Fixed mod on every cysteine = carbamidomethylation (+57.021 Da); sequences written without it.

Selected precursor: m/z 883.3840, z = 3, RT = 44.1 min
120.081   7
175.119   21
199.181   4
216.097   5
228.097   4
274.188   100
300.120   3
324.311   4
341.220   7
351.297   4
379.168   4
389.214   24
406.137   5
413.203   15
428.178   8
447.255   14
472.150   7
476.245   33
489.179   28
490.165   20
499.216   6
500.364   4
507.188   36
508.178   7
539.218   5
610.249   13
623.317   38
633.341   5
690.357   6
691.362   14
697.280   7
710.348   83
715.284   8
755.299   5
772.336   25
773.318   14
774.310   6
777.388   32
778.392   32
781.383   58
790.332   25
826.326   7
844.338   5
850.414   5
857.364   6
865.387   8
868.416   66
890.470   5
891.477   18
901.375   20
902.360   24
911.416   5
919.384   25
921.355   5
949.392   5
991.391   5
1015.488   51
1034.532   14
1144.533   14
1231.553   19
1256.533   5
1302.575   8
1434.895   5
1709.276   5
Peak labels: 175.119 -> y(1) | 274.188 -> y(2) | 389.214 -> y(3) | 476.245 -> y(4) | 623.317 -> y(5) | 710.348 -> y(6) | 781.383 -> y(7) | 868.416 -> y(8) | 1015.488 -> y(9) | 1144.533 -> y(10) | 1231.553 -> y(11) | 865.387 -> y(16)^2+ | 406.137 -> b(4) | 507.188 -> b(5) | 790.332 -> b(8) | 919.384 -> b(9) | 850.414 -> y(8)-H2O | 228.097 -> b(3)-CH4SO | 489.179 -> b(5)-H2O | 490.165 -> b(5)-NH3 | 772.336 -> b(8)-H2O | 773.318 -> b(8)-NH3 | 901.375 -> b(9)-H2O | 902.360 -> b(9)-NH3 | 216.097 -> int(NT) | 300.120 -> int(PSD) | 413.203 -> int(PSVE) | 428.178 -> int(PSDQ) | 499.216 -> int(PSDQA) | 120.081 -> F immonium
Hits:
1. SGM[Oxidation]NTPSVEPSDQASEFSASFSDVR (confidence 99%)
Chemical formula: C109H166N30O45S
Calculated monoisotopic mass: 2647.1344 Da
Backbone bonds with an ion: 15 of 24
Protein: Lariat debranching enzyme (DBR1, Q9UK59)
Taxon: Homo sapiens
Neutral mass: 2647.130 Da
Residues the ladder does not order: S1-N4, P6-V8, P10-A14

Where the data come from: Sample organism: Homo sapiens. The experiment used HCD for fragmentation.